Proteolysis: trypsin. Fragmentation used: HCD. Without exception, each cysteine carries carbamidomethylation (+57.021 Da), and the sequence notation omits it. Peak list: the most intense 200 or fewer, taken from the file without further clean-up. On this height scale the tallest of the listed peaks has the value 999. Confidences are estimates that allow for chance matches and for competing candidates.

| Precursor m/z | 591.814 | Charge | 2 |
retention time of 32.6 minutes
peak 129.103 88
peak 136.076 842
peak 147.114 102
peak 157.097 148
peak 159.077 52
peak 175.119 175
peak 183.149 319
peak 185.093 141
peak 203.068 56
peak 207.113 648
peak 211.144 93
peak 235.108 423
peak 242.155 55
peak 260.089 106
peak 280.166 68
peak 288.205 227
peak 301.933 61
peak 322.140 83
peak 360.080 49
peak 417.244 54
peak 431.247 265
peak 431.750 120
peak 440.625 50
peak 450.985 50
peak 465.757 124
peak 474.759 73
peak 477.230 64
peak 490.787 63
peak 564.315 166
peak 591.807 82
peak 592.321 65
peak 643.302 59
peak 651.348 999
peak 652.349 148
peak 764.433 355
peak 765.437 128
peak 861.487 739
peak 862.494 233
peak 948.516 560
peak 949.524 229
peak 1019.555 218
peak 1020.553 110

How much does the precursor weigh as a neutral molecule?
1181.613 Da, which is the difference m/z − 1.00728 multiplied by 2.

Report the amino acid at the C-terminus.
Arginine (R).

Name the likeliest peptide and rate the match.
YASPISFEIR (99%)

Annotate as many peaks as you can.
y5 651.348; Imm-Y 136.076; y7 861.487; a2 207.113; y8 948.516; b2 235.108; y6 764.433; PI-CO internal 183.149; y7^2+ 431.247; y7 M+1 862.494; y8 M+1 949.524; y2 288.205; y9 1019.555; y1 175.119; y4 564.315; SP-CO internal 157.097; y5 M+1 652.349; SP internal 185.093; y6 M+1 765.437; y8-H2O^2+ 465.757; y7^2+ M+1 431.750; y9 M+1 1020.553; PI internal 211.144; b3 322.140; y8^2+ 474.759; y3 417.244; AS internal 159.077

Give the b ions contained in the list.
b2 and b3.

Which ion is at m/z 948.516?
At m/z 948.516 the ion is y8, which denotes the last 8 residues (SPISFEIR), charge 1+.

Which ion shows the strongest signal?
m/z: 651.348 | Ion: y5 | Description: the last 5 residues (SFEIR), charge 1+